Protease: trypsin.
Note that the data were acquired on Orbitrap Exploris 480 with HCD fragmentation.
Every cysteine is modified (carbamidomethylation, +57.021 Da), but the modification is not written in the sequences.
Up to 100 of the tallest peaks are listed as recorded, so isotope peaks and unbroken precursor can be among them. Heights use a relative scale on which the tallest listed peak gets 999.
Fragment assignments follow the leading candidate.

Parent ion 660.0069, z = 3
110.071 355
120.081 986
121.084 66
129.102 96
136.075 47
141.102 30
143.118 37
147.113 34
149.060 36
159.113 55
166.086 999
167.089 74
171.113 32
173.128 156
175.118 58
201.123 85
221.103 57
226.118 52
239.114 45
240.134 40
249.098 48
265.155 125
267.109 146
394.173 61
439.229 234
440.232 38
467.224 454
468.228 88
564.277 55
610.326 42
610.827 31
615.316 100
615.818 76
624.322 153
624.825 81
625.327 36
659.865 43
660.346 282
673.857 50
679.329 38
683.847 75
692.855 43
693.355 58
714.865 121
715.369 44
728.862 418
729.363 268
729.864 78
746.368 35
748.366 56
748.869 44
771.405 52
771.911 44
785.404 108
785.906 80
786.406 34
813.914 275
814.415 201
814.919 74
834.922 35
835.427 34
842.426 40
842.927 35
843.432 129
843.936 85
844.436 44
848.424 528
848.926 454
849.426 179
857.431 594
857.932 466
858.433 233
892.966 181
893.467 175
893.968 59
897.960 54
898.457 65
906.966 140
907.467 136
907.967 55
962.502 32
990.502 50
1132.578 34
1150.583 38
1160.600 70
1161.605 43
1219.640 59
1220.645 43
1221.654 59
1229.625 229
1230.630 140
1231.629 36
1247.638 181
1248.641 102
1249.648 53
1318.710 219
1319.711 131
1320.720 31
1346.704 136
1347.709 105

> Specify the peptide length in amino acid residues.
18 residues in total.

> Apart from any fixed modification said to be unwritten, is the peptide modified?
Nope.

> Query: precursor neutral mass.
Mass (neutral) 1976.999 Da, computed as (m/z − 1.00728) × 3.

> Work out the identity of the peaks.
166.086 y1; 265.155 y2; 201.123 b2; 467.224 b4; 564.277 b5; 679.329 b12^2+; 728.862 b13^2+; 785.404 b14^2+; 813.914 b15^2+; 857.431 b16^2+; 906.966 b17^2+; 848.424 b16-H2O^2+; 897.960 b17-H2O^2+; 173.128 a2; 439.229 a4; 143.118 internal IG-CO; 171.113 internal IG; 239.114 internal EH-CO; 249.098 internal EH-H2O; 267.109 internal EH; 110.071 imm. H; 120.081 imm. F; 121.084 imm. F isotope; 167.089 y1 isotope; 440.232 a4 isotope; 468.228 b4 isotope; 729.363 b13^2+ isotope; 729.864 b13^2+ 2nd isotope; 785.906 b14^2+ isotope; 786.406 b14^2+ 2nd isotope; 814.415 b15^2+ isotope; 814.919 b15^2+ 2nd isotope; 848.926 b16-H2O^2+ isotope; 849.426 b16-H2O^2+ 2nd isotope; 857.932 b16^2+ isotope; 858.433 b16^2+ 2nd isotope; 898.457 b17-H2O^2+ isotope; 907.467 b17^2+ isotope; 907.967 b17^2+ 2nd isotope

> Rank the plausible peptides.
TVEHPPEQERPGVIGSVF 99%

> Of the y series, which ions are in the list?
y1 and y2.